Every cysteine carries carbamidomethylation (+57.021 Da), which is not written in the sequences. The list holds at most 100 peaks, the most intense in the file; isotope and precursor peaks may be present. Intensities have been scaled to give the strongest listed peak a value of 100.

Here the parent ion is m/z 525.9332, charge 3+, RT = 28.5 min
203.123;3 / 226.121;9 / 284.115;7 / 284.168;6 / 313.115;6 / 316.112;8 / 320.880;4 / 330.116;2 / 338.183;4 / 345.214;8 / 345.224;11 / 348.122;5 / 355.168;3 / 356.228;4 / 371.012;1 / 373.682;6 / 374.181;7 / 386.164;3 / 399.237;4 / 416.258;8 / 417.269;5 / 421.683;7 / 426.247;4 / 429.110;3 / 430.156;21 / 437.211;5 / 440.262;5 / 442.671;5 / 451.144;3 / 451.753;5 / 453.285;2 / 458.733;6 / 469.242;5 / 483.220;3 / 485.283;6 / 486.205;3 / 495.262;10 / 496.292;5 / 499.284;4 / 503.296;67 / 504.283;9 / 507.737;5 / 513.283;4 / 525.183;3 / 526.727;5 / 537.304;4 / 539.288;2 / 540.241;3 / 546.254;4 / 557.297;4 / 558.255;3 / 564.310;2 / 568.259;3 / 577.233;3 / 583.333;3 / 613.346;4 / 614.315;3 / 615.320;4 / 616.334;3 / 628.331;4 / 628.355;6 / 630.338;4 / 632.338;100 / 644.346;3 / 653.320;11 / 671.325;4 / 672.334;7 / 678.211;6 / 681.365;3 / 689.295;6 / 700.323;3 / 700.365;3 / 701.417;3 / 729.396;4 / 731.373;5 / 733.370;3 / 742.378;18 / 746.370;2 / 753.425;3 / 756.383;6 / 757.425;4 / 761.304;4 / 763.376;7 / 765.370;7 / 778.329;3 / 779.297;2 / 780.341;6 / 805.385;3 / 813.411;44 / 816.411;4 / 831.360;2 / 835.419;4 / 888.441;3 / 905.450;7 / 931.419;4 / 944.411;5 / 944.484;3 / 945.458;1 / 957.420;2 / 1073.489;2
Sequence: GGAEDKIAAMESAGIR (99%)
Explained intensity: 52%
Backbone bonds with an ion: 10 of 15
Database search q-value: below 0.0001
Source protein: Succinate--CoA ligase [ADP-forming] subunit alpha (sucD, Q57AX3)
Position in protein: 267-282
Protein's organism: Brucella abortus
Precursor neutral mass: 1574.778 Da
Fragment matches:
632.34: y6
503.30: y5
813.41: b9
430.16: b5
742.38: b8
653.32: b7-H2O
345.22: y3
316.11: int AED
416.26: y4
905.45: y9
763.38: y7
373.68: y7-NH3²⁺
485.28: y5-H2O
348.12: int MES
731.37: y14²⁺
615.32: y6-NH3
671.33: b7
399.24: y4-NH3
816.41: y8-H2O
614.32: y6-H2O
558.26: b6
540.24: b6-H2O
1073.49: b11

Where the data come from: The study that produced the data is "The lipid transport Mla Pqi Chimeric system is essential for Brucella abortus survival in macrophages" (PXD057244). Sample from Brucella abortus. The sample was digested using trypsin. Measurements were performed with timsTOF Pro as the instrument.